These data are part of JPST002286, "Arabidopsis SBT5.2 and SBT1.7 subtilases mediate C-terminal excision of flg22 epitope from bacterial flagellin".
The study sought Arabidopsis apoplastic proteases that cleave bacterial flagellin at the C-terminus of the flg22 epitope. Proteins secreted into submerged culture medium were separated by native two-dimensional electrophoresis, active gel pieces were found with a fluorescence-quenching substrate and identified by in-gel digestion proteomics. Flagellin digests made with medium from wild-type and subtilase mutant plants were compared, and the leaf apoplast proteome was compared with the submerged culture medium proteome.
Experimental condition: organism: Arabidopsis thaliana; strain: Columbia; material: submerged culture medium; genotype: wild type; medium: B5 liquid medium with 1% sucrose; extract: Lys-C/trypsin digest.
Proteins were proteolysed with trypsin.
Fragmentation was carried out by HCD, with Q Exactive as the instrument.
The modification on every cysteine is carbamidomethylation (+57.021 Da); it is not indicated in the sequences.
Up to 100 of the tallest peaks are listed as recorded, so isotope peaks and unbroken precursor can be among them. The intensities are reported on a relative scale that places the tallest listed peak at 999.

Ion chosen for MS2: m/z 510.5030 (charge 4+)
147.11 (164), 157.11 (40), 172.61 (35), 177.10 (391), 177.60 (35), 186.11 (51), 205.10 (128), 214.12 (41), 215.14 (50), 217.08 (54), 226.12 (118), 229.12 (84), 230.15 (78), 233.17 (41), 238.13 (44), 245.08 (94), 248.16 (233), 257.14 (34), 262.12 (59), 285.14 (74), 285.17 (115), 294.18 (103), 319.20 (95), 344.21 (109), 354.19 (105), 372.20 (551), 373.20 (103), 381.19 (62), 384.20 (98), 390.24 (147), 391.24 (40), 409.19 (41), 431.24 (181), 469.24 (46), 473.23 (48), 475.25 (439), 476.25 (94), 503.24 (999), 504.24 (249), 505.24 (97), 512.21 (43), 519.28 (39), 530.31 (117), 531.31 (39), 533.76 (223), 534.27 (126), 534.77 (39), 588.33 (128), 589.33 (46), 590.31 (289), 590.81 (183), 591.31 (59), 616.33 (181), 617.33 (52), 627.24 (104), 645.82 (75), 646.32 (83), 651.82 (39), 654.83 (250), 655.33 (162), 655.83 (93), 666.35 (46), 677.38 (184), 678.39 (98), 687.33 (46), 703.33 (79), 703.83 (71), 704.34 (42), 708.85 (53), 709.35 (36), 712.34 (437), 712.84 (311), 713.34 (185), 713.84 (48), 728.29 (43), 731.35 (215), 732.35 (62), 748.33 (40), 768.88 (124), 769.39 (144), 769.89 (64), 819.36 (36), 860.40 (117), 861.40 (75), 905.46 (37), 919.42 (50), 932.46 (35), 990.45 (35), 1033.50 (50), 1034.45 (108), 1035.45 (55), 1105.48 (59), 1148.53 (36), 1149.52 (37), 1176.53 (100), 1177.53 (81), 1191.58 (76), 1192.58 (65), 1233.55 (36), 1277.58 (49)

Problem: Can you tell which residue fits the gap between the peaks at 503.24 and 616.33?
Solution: Gap of 113.09 observed, consistent with residue mass 113.08 for leucine or isoleucine (L/I).

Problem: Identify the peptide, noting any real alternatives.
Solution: RQSMLDEIERDFEAATK
Confidence: firm

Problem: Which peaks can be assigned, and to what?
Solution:
147.11 y1
177.60 b3-H2O++
217.08 internal-DE-CO
229.12 internal-LD
230.15 y2-H2O
245.08 internal-DE
248.16 y2
285.17 b2
319.20 y3
344.21 a3
354.19 b3-H2O
372.20 b3
373.20 b3 13C
390.24 y4
391.24 y4 13C
469.24 y8++
475.25 a4
476.25 a4 13C
503.24 b4
504.24 b4 13C
519.28 y5
533.76 y9++
534.27 y9++ 13C
534.77 y9++ 13C2
588.33 a5
589.33 a5 13C
590.31 y10++
590.81 y10++ 13C
591.31 y10++ 13C2
616.33 b5
617.33 b5 13C
645.82 y11-H2O++
646.32 y11-NH3++
654.83 y11++
655.33 y11++ 13C
655.83 y11++ 13C2
666.35 y6
687.33 b11++
703.33 y12-H2O++
703.83 y12-H2O++ 13C
704.34 y12-H2O++ 13C2
712.34 y12++
712.84 y12++ 13C
713.34 y12++ 13C2
713.84 y12++ 13C3
731.35 b6
732.35 b6 13C
768.88 y13++
769.39 y13++ 13C
769.89 y13++ 13C2
860.40 b7
861.40 b7 13C

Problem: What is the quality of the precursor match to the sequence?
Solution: The calculated m/z is 510.5020, so the error is +1.9 ppm.

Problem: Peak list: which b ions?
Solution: b2, b3, b4, b5, b6, b7 and b11.

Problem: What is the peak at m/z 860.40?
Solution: The annotation at m/z 860.40 is b7, which stands for the first 7 residues (RQSMLDE), charge 1+.

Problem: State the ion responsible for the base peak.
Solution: You are looking at b4 at m/z 503.24, which corresponds to the first 4 residues (RQSM), charge 1+.